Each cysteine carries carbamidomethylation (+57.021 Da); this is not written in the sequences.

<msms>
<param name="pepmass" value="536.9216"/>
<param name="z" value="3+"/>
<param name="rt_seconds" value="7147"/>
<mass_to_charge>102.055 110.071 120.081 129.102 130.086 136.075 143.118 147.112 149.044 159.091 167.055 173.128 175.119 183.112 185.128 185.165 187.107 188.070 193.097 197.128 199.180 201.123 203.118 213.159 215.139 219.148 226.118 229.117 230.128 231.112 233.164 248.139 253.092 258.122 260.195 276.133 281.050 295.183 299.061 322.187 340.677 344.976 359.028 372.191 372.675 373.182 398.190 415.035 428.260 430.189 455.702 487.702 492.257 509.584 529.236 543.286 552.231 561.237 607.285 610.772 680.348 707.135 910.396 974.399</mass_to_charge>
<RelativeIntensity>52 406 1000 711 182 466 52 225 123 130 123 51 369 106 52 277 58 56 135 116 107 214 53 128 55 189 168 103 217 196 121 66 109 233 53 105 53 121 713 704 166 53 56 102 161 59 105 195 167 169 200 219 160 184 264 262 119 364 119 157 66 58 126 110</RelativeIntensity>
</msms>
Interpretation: QFIVFN[+0.9840]DHDGLM[+15.9949]R (firm)
Formula: C71H105N19O22S
Monoisotopic mass: 1607.7402 Da
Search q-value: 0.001
Observed mass: 1607.743 Da
Order not shown by the fragments: Q1-F2, G10-M12
Interpreted peaks:
110.071: immonium H
120.081: immonium F
175.119: y1
248.139: a2
258.122: b2-H2O
276.133: b2
340.677: y6-CH4SO 2+
372.191: b3-NH3
372.675: y6 2+
398.190: y7-CH4SO 2+
428.260: y4-CH4SO
430.189: y7 2+
455.702: y8-CH4SO 2+
487.702: y8 2+
492.257: y4
529.236: y9-CH4SO 2+
543.286: y5-CH4SO
552.231: y9-H2O 2+
561.237: y9 2+
607.285: y5
610.772: y10 2+
680.348: y6-CH4SO
910.396: y8-CH4SO
974.399: y8

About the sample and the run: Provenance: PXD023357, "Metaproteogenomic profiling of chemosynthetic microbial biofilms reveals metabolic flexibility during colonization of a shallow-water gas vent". Conditions of this sample: organism: microbial mat metagenome (Epsilon- and Gammaproteobacteria); material: filamentous microbial biofilm; setting: shallow-water marine gas vent, about 3 m depth; extract: total protein, Laemmli buffer and urea, in-gel trypsin digest; method: label-free nanoLC-MS/MS, C18, Q Exactive HF, data-dependent acquisition. The protease here was trypsin.